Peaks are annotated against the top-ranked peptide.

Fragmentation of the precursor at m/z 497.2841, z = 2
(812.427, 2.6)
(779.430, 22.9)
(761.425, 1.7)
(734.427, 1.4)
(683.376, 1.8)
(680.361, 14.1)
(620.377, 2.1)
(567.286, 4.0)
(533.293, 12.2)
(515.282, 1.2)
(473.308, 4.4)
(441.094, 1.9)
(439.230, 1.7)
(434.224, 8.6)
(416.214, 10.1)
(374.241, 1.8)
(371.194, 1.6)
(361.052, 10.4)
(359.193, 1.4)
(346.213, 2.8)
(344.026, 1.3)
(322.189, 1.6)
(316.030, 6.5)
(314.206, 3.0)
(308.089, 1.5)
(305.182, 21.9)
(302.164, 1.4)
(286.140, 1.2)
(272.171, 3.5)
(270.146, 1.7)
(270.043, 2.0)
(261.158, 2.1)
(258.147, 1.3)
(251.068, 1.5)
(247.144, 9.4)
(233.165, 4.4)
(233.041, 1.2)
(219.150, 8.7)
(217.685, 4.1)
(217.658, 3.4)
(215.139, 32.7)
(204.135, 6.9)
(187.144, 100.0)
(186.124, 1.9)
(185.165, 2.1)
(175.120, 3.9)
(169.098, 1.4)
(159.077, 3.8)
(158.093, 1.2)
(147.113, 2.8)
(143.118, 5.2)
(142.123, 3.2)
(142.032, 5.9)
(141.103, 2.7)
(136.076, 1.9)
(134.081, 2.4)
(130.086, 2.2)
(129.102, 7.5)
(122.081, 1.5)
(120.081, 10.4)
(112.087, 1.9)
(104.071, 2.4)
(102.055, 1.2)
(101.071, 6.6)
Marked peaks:
  120.08 Imm-F
  129.10 y1-18
  130.09 y1-17
  147.11 y1
  187.14 a2
  215.14 b2
  219.15 int(VF-28)
  247.14 int(VF)
  258.15 y4-18^2
  286.14 int(VE[+57.0215])
  314.21 b3
  346.21 int(VFV)
  416.21 y3-18
  434.22 y3
  515.28 y4-18
  533.29 y4
  680.36 y5
  761.43 y6-18
  779.43 y6
Best candidate: TIVFVE[+57.0215]TK, speculative, 20%; alternatively TLVFVE[+57.0215]TK, speculative, 20%
The I/L forms fit the peaks equally well.
Measured neutral mass: 992.554 Da

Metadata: The sample analysed here came from Homo sapiens. The sample: material: CD4+ T helper cells (TH0 culture); treatment: UV crosslinking; extract: oligo-dT RNA interactome capture eluate, RNase treated. Peptides were produced with trypsin as the protease. The spectra come from Q Exactive HF, and fragmentation was by HCD.